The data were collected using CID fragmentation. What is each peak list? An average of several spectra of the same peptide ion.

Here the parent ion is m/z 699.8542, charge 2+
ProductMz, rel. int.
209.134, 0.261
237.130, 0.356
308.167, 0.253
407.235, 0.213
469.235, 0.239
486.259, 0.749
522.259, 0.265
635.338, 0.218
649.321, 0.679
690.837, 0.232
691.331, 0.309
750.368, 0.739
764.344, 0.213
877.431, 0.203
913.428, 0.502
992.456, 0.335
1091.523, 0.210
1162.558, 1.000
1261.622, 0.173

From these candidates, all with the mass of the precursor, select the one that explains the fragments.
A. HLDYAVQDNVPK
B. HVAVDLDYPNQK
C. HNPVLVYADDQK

Result: B, HVAVDLDYPNQK.

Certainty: confident
Fragment ions: a2 at 209.134 | b2 at 237.130 | b3 at 308.167 | b4 at 407.235 | y4-NH3 at 469.235 | y4 at 486.259 | b5 at 522.259 | b6 at 635.338 | y5 at 649.321 | p-H2O^2 at 690.837 | p-NH3^2 at 691.331 | b7 at 750.368 | y6 at 764.344 | y7 at 877.431 | b8 at 913.428 | y8 at 992.456 | y9 at 1091.523 | y10 at 1162.558 | y11 at 1261.622